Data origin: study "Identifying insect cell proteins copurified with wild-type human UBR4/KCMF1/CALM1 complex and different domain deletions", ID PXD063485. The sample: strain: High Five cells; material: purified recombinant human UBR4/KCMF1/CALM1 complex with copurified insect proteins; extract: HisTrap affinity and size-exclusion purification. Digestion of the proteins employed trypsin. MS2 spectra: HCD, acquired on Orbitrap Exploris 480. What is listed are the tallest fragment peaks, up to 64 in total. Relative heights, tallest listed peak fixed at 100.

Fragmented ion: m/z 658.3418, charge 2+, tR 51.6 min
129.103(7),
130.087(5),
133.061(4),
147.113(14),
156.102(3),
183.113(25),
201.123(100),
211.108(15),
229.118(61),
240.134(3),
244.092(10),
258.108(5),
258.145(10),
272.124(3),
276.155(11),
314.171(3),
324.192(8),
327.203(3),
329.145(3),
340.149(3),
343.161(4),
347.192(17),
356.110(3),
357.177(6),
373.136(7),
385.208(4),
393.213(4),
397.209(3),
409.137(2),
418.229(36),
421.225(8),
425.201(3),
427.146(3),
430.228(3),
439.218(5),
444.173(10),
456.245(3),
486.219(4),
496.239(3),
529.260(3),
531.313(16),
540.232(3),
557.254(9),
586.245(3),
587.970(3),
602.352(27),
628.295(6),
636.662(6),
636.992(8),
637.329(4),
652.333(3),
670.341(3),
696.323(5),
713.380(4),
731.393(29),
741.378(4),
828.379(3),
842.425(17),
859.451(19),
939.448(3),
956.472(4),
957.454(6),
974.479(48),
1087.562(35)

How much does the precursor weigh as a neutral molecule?
1314.669 Da, which is the difference m/z − 1.00728 multiplied by 2.

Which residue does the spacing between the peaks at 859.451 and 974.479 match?
For a gap of 115.028, the match is aspartate (D), with residue mass 115.027.

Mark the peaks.
147.113 y1+ | 276.155 y2+ | 347.192 y3+ | 418.229 y4+ | 531.313 y5+ | 602.352 y6+ | 731.393 y7+ | 859.451 y8+ | 430.228 y8++ | 974.479 y9+ | 1087.562 y10+ | 229.118 b2+ | 129.103 y1-H2O+ | 130.087 y1-NH3+ | 258.145 y2-H2O+ | 713.380 y7-H2O+ | 842.425 y8-NH3+ | 421.225 y8-H2O++ | 956.472 y9-H2O+ | 957.454 y9-NH3+ | 211.108 b2-H2O+ | 324.192 b3-H2O+ | 439.218 b4-H2O+ | 696.323 b6-H2O+ | 201.123 a2+ | 244.092 int(DQ) | 258.108 int(QE) | 272.124 int(AAE) | 314.171 int(EAI) | 327.203 int(AIAA) | 329.145 int(QEA) | 357.177 int(LDQ) | 373.136 int(DQE) | 385.208 int(EAIA) | 444.173 int(DQEA) | 456.245 int(VLDQ) | 486.219 int(LDQE)

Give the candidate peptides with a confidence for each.
EVLDQEAIAAEK 99%

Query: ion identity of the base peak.
The peak at m/z 201.123 is the ion a2+, which here means the first 2 residues (EV), charge 1+, minus CO.